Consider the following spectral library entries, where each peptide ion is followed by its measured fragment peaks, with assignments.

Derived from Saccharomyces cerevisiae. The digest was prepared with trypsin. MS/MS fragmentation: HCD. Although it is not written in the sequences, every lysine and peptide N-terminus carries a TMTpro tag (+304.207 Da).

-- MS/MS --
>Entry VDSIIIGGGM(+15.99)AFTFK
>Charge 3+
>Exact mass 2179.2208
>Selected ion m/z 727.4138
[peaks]
- 120.080 82 = Imm-F
- 178.397 139
- 205.063 41 = internal GM(+15.99)
- 230.170 51
- 262.085 59 = internal GGM(+15.99)
- 285.155 45 = internal IGGG
- 305.214 50 = tag ion
- 319.106 107 = internal GGGM(+15.99)
- 326.145 74
- 390.143 43
- 404.283 74 = b1
- 416.758 157
- 451.320 452 = y1
- 473.300 110
- 501.811 73
- 519.309 123 = b2
- 530.322 53
- 558.833 68
- 588.330 44 = b3-H2O
- 598.388 453 = y2
- 606.342 292 = b3
- 691.430 140 = a4
- 699.436 518 = y3
- 701.414 99 = b4-H2O
- 718.425 38
- 719.426 887 = b4
- 804.515 46 = a5
- 832.510 999 = b5
- 846.504 287 = y4
- 917.541 130 = y5
- 945.593 323 = b6
- 1002.615 114 = b7
- 1059.636 67 = b8
- 1116.658 103 = b9
- 1171.493 39
- 1171.641 64 = y9-CH4SO
- 1172.499 59
- 1235.641 49 = y9
- 1312.593 49
- 1340.589 39
ID confidence: 0.99

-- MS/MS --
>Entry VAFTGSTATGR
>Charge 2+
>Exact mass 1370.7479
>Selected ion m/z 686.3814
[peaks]
- 149.534 50
- 158.092 52 = y1-NH3
- 175.118 107 = y1
- 178.398 168
- 230.170 104
- 305.214 93 = tag ion
- 316.161 77 = y3-NH3
- 376.288 149 = a1
- 404.283 299 = b1
- 475.320 107 = b2
- 622.388 128 = b3
- 649.326 94 = y7
- 654.363 89
- 664.368 153
- 677.376 89 = parent-H2O²⁺
- 723.438 65 = b4
- 750.374 92 = y8
- 780.459 54 = b5
- 867.490 73 = b6
- 897.441 136 = y9
- 938.539 55
- 968.479 490 = y10
- 1067.547 121
- 1139.582 75
- 1142.591 171
- 1166.597 62
- 1170.602 62
- 1172.613 76
- 1192.602 58
- 1193.598 141
- 1196.608 83
- 1198.614 88
- 1199.614 126
- 1209.621 259
- 1210.619 844
- 1211.618 999
- 1214.629 738
- 1216.636 956
- 1240.620 52
- 1241.624 58
ID confidence: 0.99

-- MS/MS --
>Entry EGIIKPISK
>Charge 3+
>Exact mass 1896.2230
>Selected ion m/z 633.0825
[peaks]
- 178.395 138
- 230.170 242
- 305.214 153 = tag ion
- 388.288 145
- 434.258 172 = b1
- 451.321 198 = y1
- 491.279 117 = b2
- 538.353 239 = y2
- 575.379 397 = b5²⁺
- 576.368 127 = a3
- 590.900 135 = y5²⁺
- 604.364 290 = b3
- 647.442 98 = y6²⁺
- 717.448 263 = b4
- 732.495 137 = y8²⁺
- 748.490 896 = y4
- 797.016 92
- 834.538 148
- 868.058 336
- 868.555 469
- 870.556 347
- 871.560 999
- 988.618 89
- 992.623 83
- 993.624 84
- 994.631 192
- 1025.674 103
- 1105.582 87
- 1110.603 97
- 1149.747 97 = b5
- 1180.792 102 = y5
- 1512.949 78
- 1572.970 160
- 1574.962 206
- 1576.954 148
- 1578.959 111
- 1582.979 165
- 1584.981 191
- 1586.996 537
- 1588.991 165
ID confidence: 0.99